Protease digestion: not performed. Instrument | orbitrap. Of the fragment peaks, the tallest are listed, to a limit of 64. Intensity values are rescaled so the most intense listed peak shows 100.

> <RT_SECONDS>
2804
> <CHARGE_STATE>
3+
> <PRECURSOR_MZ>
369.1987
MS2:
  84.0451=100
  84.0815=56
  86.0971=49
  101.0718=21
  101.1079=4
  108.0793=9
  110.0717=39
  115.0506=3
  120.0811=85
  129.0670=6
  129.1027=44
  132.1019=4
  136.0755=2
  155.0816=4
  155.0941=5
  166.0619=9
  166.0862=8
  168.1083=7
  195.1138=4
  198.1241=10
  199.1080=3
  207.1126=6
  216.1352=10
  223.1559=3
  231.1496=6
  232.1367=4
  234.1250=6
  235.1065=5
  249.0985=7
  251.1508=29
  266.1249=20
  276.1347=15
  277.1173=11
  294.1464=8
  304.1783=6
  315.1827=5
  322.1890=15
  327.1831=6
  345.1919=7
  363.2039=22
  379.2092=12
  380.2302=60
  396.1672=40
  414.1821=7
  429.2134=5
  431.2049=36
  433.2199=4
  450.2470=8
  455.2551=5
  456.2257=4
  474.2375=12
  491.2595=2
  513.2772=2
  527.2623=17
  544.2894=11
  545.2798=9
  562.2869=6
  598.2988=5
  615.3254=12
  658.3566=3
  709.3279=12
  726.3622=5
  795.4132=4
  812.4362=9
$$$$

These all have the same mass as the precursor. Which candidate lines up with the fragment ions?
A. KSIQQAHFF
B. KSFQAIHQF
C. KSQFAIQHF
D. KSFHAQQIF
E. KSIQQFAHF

B, i.e. KSFQAIHQF. b and y ions matched in the spectrum: 2 for A, 9 for B, 6 for C, 3 for D and 2 for E.

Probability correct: 99%
Peak annotations: 84.0451 [imm(Q-NH3)], 84.0815 [imm(K-NH3)], 86.0971 [imm(L/I)], 101.0718 [imm(Q)], 101.1079 [a(1)], 110.0717 [imm(H)], 120.0811 [imm(F)], 166.0862 [y(1)], 198.1241 [b(2)-H2O], 199.1080 [b(2)-NH3], 207.1126 [internal-SF-CO], 216.1352 [b(2)], 223.1559 [internal-IH-CO], 235.1065 [internal-SF], 251.1508 [internal-IH], 266.1249 [internal-HQ], 276.1347 [y(2)-H2O], 277.1173 [y(2)-NH3], 294.1464 [y(2)], 322.1890 [internal-AIH], 345.1919 [b(3)-H2O], 363.2039 [b(3)], 379.2092 [internal-IHQ], 414.1821 [y(3)-NH3], 431.2049 [y(3)], 450.2470 [internal-QAIH], 474.2375 [b(4)-NH3], 491.2595 [b(4)], 527.2623 [y(4)-NH3], 544.2894 [y(4)], 545.2798 [b(5)-NH3], 598.2988 [y(5)-NH3], 615.3254 [y(5)], 658.3566 [b(6)-NH3], 726.3622 [y(6)-NH3], 795.4132 [b(7)-NH3], 812.4362 [b(7)]